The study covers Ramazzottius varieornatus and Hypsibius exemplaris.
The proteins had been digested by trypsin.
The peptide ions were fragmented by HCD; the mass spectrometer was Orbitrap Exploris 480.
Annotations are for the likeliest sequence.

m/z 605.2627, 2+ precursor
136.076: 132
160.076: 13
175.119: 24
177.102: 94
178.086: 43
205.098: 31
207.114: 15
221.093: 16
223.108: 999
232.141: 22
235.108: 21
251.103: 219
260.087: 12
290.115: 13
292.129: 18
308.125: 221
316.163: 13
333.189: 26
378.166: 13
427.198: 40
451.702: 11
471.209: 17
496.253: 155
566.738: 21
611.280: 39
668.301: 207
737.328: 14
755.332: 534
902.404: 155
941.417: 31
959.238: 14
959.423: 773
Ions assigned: y1 +R at 175.119, y2 +G at 232.141, y3 +T at 333.189, y4 +Y at 496.253, y5 +D at 611.280, y6 +G at 668.301, y7 +S at 755.332, y7 2+ at 378.166, y8 +F at 902.404, y8 2+ at 451.702, y9 +G at 959.423, b2 +SY at 251.103, b3 +G at 308.125, y3-NH3 at 316.163, y7-H2O at 737.328, y9-H2O at 941.417, y9-H2O 2+ at 471.209, b3-H2O at 290.115, a2 at 223.108, internal GF-CO at 177.102, internal GF at 205.098, internal FS-CO at 207.114, internal YG at 221.093, internal FS at 235.108, internal SGD at 260.087, internal GFS at 292.129, immonium Y at 136.076
Match: SYGFSGDYTGR
Conf.: very strong, 99%
PTMs: none; Theoretical neutral mass: 1208.5098 Da; Bond coverage: 9 of 10; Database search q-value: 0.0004; From protein: Uncharacterized protein (BV898_01079, A0A1W0XD83); Order not shown by the fragments: S1-Y2